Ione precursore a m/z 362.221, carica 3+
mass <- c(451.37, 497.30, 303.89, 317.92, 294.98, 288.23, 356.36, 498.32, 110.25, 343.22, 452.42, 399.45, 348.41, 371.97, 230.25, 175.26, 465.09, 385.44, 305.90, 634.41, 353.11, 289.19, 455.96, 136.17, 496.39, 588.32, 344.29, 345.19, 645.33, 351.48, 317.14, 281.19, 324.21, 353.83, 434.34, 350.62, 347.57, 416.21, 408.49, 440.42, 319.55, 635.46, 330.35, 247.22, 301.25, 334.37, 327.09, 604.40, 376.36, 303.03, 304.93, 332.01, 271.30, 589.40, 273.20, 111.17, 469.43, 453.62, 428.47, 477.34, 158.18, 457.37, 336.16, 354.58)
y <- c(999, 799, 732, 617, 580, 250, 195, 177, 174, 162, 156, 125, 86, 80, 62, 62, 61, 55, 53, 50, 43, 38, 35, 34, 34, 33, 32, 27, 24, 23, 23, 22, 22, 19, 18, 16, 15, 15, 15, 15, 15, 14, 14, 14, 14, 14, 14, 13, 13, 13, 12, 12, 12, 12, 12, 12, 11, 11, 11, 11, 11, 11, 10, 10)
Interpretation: [TMT6plex]-LPGHYLR [almost certain, 99%]
PTMs: a TMT 6/10/11-plex tag on the N-terminus
Calculated monoisotopic mass: 1083.6392 Da
Explained intensity: 73%
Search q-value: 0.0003
Protein match: Large ribosomal subunit protein bL28m (MRPL28, Q13084)
Location: 24-30
Taxon: Homo sapiens
Observed mass: 1083.641 Da
Annotated peaks: 175.26 -> y1 | 288.23 -> y2 | 451.37 -> y3 | 588.32 -> y4 | 294.98 -> y4 2+ | 645.33 -> y5 | 371.97 -> y6 2+ | 343.22 -> b1 | 497.30 -> b3 | 634.41 -> b4 | 317.92 -> b4 2+ | 399.45 -> b5 2+ | 455.96 -> b6 2+ | 356.36 -> parent-H2O 3+ | 110.25 -> imm. H | 136.17 -> imm. Y | 452.42 -> y3 13C | 498.32 -> b3 13C | 589.40 -> y4 13C | 635.46 -> b4 13C

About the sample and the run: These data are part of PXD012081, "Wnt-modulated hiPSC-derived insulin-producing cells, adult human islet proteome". Sampled organism(s): Homo sapiens. Recorded for this sample: run type: fraction series; material: hiPSC-derived pancreatic endocrine cells and adult pancreatic islets (mixed in TMT pool); extract: basic pH reversed-phase peptide fraction. The digest was prepared with trypsin. Mass spectrometer: Orbitrap Fusion. Fragmentation method: CID. Fragment m/z values are accurate only to about 0.5.